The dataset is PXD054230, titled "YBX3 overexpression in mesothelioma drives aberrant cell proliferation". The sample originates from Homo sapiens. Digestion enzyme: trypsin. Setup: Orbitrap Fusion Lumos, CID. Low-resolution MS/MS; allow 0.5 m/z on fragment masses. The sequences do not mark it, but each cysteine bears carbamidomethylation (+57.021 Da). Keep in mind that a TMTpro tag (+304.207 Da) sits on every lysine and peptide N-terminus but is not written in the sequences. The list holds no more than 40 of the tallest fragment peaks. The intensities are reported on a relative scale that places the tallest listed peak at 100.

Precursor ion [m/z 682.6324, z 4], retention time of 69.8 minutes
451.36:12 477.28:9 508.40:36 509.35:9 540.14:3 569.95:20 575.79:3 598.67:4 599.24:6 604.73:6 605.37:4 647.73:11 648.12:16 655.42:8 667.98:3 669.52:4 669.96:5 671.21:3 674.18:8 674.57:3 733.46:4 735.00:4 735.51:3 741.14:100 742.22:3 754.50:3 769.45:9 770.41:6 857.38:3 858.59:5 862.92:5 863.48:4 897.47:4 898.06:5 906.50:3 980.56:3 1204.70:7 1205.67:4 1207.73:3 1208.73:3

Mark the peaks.
451.36 = y1, 508.40 = y2, 655.42 = y3, 769.45 = y4, 477.28 = b3(2+), 669.52 = b7(2+), 733.46 = b9(2+), 862.92 = b12(2+), 906.50 = b13(2+), 1207.73 = b6-NH3, 509.35 = y2 isotope, 770.41 = y4 isotope, 1208.73 = b6-NH3 isotope

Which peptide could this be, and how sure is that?
KTDPSSLGATSASFNFGK - 99%

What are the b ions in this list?
b3, b7, b9, b12 and b13.